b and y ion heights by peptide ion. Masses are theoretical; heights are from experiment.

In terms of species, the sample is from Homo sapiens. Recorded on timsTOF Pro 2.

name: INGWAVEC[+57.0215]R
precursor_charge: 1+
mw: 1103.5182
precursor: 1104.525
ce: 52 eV
mass_to_charge: [335.150, 542.272, 634.298, 641.341, 820.377, 877.398]
intensity: [90, 49, 87, 100, 57, 40]
ion: ["y2", "b5", "y5", "b6", "y6", "y7"]

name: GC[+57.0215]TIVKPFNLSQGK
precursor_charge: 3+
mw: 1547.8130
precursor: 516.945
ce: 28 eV
mass_to_charge: [319.107, 332.193, 419.225, 445.740, 532.309, 559.322, 615.864, 646.352, 666.388, 746.403, 793.420, 890.473, 903.476]
intensity: [73, 100, 48, 69, 64, 99, 65, 52, 97, 60, 43, 60, 46]
ion: ["b3", "y3", "y4", "y8 2+", "y5", "y10 2+", "y11 2+", "y6", "y12 2+", "y13 2+", "y7", "y8", "b8"]

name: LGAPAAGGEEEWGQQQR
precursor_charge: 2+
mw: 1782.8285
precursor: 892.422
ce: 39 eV
mass_to_charge: [242.150, 410.240, 481.277, 538.298, 559.295, 595.320, 616.316, 802.395, 931.438, 982.448, 1189.523, 1246.545, 1303.566, 1374.603]
intensity: [100, 89, 39, 85, 56, 82, 91, 65, 52, 21, 57, 48, 60, 67]
ion: ["b3", "b5", "b6", "b7", "y4", "b8", "y5", "y6", "y7", "b11", "y9", "y10", "y11", "y12"]

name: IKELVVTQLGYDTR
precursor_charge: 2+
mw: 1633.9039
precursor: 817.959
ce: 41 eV
mass_to_charge: [371.229, 391.194, 484.313, 554.257, 583.381, 611.278, 682.450, 783.497, 852.421, 953.469, 1024.640, 1052.537, 1151.605, 1264.690, 1393.732]
intensity: [44, 100, 72, 50, 47, 40, 43, 30, 50, 20, 55, 17, 55, 31, 35]
ion: ["b3", "y3", "b4", "y4", "b5", "y5", "b6", "b7", "y7", "y8", "b9", "y9", "y10", "y11", "y12"]

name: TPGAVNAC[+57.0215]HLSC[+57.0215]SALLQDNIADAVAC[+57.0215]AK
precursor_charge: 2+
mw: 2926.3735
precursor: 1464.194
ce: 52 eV
mass_to_charge: [449.218, 619.323, 805.387, 1147.541, 1388.684, 1426.620]
intensity: [100, 44, 48, 69, 31, 71]
ion: ["y4", "y6", "y8", "y11", "y13", "b14"]

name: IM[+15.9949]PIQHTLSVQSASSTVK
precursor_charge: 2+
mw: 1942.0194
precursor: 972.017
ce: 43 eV
mass_to_charge: [434.261, 471.264, 521.293, 599.322, 679.362, 736.381, 807.421, 837.429, 906.489, 950.513, 993.521, 1207.653, 1344.712, 1472.770]
intensity: [65, 67, 67, 83, 100, 62, 72, 48, 92, 59, 48, 40, 57, 65]
ion: ["y4", "b4", "y5", "b5", "y7", "b6", "y8", "b7", "y9", "b8", "y10", "y12", "y13", "y14"]

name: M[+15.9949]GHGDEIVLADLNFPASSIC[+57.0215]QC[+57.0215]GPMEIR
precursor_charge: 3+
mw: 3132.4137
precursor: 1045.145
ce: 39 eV
mass_to_charge: [702.360, 764.859, 855.367, 892.420, 968.451, 1154.515]
intensity: [100, 88, 37, 95, 43, 55]
ion: ["y6", "b14 2+", "b8", "b17 2+", "b9", "b11"]

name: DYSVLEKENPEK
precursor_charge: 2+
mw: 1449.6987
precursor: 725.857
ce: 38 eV
mass_to_charge: [279.098, 366.130, 373.208, 487.251, 578.282, 616.294, 744.389, 873.431, 964.462, 986.515, 1078.505, 1085.584, 1172.616, 1304.600]
intensity: [68, 100, 46, 57, 21, 100, 71, 58, 50, 26, 50, 42, 32, 38]
ion: ["b2", "b3", "y3", "y4", "b5", "y5", "y6", "y7", "b8", "y8", "b9", "y9", "y10", "b11"]

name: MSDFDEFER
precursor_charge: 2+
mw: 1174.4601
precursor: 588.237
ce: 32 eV
mass_to_charge: [304.162, 451.230, 481.175, 580.273, 695.299, 842.368, 957.395, 1044.427]
intensity: [39, 93, 9, 21, 100, 29, 22, 10]
ion: ["y2", "y3", "b4", "y4", "y5", "y6", "y7", "y8"]

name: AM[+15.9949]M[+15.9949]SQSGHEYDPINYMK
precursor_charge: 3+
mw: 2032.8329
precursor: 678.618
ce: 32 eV
mass_to_charge: [219.080, 278.153, 366.115, 383.202, 441.217, 496.184, 555.260, 581.206, 635.229, 655.298, 668.238, 683.808, 727.324, 740.298, 765.396, 791.354, 797.319, 834.870, 880.423, 908.387, 981.905, 1043.487, 1154.424, 1172.529]
intensity: [30, 55, 19, 35, 28, 37, 28, 32, 25, 28, 21, 25, 32, 33, 41, 36, 28, 29, 42, 100, 36, 28, 16, 26]
ion: ["b2", "y2", "b3", "y6 2+", "y3", "b9 2+", "y4", "b5", "b11 2+", "y10 2+", "b6", "y11 2+", "y12 2+", "b13 2+", "y6", "y13 2+", "b14 2+", "y14 2+", "y7", "y15 2+", "y16 2+", "y8", "b10", "y9"]

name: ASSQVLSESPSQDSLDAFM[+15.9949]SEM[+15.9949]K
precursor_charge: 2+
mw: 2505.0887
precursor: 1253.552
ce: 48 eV
mass_to_charge: [510.223, 586.320, 802.394, 804.327, 889.426, 990.391, 1190.507, 1617.677]
intensity: [100, 80, 77, 90, 78, 83, 97, 85]
ion: ["y4", "b6", "b8", "y6", "b9", "y8", "y10", "y14"]

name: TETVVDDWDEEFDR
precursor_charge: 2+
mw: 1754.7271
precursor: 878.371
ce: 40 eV
mass_to_charge: [332.145, 431.214, 530.282, 645.309, 695.299, 810.326, 946.415, 996.406, 1111.433, 1226.460, 1325.528]
intensity: [55, 100, 31, 34, 40, 21, 27, 31, 45, 41, 8]
ion: ["b3", "b4", "b5", "b6", "y5", "y6", "b8", "y7", "y8", "y9", "y10"]

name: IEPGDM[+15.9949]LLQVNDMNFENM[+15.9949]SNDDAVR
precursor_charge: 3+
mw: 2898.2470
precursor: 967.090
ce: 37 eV
mass_to_charge: [460.251, 519.219, 575.278, 689.321, 714.296, 772.355, 776.353, 885.439, 894.352, 923.389, 943.886, 1007.915, 1013.497, 1037.432, 1112.566, 1226.609, 1427.586]
intensity: [67, 100, 56, 90, 85, 86, 65, 41, 81, 63, 97, 69, 85, 42, 32, 70, 61]
ion: ["y4", "y9 2+", "y5", "y6", "y12 2+", "b7", "y7", "b8", "y15 2+", "y8", "y16 2+", "y17 2+", "b9", "y9", "b10", "b11", "y12"]

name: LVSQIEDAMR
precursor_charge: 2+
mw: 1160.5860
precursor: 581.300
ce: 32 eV
mass_to_charge: [213.160, 300.192, 377.197, 428.250, 492.223, 541.334, 621.266, 734.350, 785.404, 856.441, 862.409, 949.441, 1048.509]
intensity: [24, 22, 5, 11, 30, 10, 100, 69, 30, 38, 22, 61, 18]
ion: ["b2", "b3", "y3", "b4", "y4", "b5", "y5", "y6", "b7", "b8", "y7", "y8", "y9"]